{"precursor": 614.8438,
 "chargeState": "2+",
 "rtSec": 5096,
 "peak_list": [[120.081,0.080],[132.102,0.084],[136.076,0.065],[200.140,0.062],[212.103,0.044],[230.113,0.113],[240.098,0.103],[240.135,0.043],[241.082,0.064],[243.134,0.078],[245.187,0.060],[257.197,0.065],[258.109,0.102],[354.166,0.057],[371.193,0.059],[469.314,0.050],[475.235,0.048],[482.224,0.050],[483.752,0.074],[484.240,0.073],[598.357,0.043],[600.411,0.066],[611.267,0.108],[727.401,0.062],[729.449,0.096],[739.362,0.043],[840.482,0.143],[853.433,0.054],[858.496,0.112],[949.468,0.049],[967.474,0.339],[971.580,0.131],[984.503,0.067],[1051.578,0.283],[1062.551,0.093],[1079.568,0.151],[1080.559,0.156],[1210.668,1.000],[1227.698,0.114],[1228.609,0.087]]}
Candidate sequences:
1) QELEEKLNIL (99%)
Formula: C54H93N13O19
Calculated mass: 1227.6711 Da
Error: +1.6 ppm
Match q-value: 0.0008
Residues the ladder does not order: Q1-E2, K6-N8
Ion assignments:
ion	m/z
y1	132.102
y2	245.187
y5	600.411
y6	729.449
y7	858.496
y8	971.580
b2	258.109
b3	371.193
b8	984.503
y7-H2O	840.482
b2-H2O	240.098
b2-NH3	241.082
b3-NH3	354.166
b4-H2O	482.224
b5-H2O	611.267
b6-H2O	739.362
b7-NH3	853.433
b8-NH3	967.474
b8-H2O²⁺	483.752
b8-NH3²⁺	484.240
b9-H2O	1079.568
b9-NH3	1080.559
a2	230.113
int(EL)	243.134
int(KLNI)	469.314

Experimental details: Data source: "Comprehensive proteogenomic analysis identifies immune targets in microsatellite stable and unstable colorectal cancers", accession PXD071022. The origin of the sample is Homo sapiens. Conditions of this sample: material: primary tumor tissue (colon); clinical group: colorectal adenocarcinoma; extract: HLA class I peptides (W6/32 immunoprecipitation). Sample preparation did not include digestion with a protease. Instrument: Orbitrap Ascend.